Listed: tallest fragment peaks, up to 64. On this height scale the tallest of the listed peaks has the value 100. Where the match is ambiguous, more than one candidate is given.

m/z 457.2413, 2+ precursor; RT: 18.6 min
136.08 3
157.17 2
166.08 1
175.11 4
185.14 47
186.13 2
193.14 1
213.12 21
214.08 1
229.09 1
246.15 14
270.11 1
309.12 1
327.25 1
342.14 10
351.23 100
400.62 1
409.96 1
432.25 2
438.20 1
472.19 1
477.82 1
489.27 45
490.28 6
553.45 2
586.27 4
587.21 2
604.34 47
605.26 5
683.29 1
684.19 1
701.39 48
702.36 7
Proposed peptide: LVPDGGEAR (0.99)
Theoretical neutral mass: 912.4665 Da; Precursor error: +1.7 ppm; Bonds covered: 6 of 8; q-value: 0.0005; Protein: Translocation/assembly module TamB domain-containing protein (N4G62_08225, A0ABU5LPZ6); Residues: 936-944; Observed mass: 912.468 Da; Residues the ladder does not order: L1-V2, G6-E7
Ion assignments: 175.11 y1; 246.15 y2; 432.25 y4; 489.27 y5; 604.34 y6; 701.39 y7; 351.23 y7^2+; 213.12 b2; 586.27 y6-H2O; 342.14 y7-H2O^2+; 185.14 a2; 490.28 y5 M+1; 587.21 y6-H2O M+1; 605.26 y6 M+1; 702.36 y7 M+1

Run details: Species listed for the study: Rhizobium sp. Leaf68 and Sphingomonas sp. Leaf257. The proteins had been digested by trypsin. Fragmentation was carried out by HCD, with Orbitrap Fusion as the instrument. Expect fragment mass errors of up to 0.5 m/z.